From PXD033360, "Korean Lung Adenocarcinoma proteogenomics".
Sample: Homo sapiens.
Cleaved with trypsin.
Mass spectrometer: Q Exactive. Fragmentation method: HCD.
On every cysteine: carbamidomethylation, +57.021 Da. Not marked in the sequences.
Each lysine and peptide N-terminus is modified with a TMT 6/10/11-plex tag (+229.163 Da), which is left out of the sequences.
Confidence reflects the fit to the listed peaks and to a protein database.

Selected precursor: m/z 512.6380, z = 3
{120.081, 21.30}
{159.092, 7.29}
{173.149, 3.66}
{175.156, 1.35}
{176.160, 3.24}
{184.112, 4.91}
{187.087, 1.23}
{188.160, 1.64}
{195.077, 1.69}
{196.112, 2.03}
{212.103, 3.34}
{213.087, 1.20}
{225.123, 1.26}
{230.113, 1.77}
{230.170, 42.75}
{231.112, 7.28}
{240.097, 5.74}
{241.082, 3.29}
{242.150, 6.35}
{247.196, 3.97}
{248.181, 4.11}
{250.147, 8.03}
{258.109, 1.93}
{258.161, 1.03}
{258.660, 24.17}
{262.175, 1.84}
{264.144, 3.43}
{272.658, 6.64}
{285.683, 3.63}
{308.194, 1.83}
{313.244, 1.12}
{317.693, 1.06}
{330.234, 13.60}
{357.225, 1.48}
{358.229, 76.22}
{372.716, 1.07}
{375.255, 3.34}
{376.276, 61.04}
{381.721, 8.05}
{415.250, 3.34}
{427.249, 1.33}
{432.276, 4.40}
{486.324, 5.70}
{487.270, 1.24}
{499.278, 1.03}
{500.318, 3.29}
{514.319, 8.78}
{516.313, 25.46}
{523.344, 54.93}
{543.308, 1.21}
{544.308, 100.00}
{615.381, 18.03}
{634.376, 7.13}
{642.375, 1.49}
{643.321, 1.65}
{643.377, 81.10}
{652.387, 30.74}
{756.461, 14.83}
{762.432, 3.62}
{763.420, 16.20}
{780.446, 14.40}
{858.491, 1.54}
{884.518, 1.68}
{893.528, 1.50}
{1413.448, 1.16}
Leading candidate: QWVIQEFK (0.99)
Mods: only the fixed ones
Formula: C68[13C]8H116N14[15N]2O17
Precursor error: +0.5 ppm
Bonds covered: 7 of 7
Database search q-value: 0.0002
Protein match: Protein farnesyltransferase/geranylgeranyltransferase type-1 subunit alpha (FNTA, P49354)
Taxon: Homo sapiens
Order not shown by the fragments: none
Explained peaks: 544.31 b2; 643.38 b3; 358.23 b1; 376.28 y1; 523.34 y2; 230.17 whole tag; 652.39 y3; 516.31 a2; 120.08 Imm-F; 615.38 a3; 763.42 y4-NH3; 756.46 b4; 780.45 y4; 330.23 a1; 381.72 y4-H2O^2; 159.09 Imm-W; 634.38 y3-H2O; 242.15 internal IQ; 240.10 internal QE-H2O; 762.43 y4-H2O; 258.11 internal QE; 262.18 y2^2; 230.11 internal QE-CO; 884.52 b5; 893.53 y5; 317.69 y3-H2O^2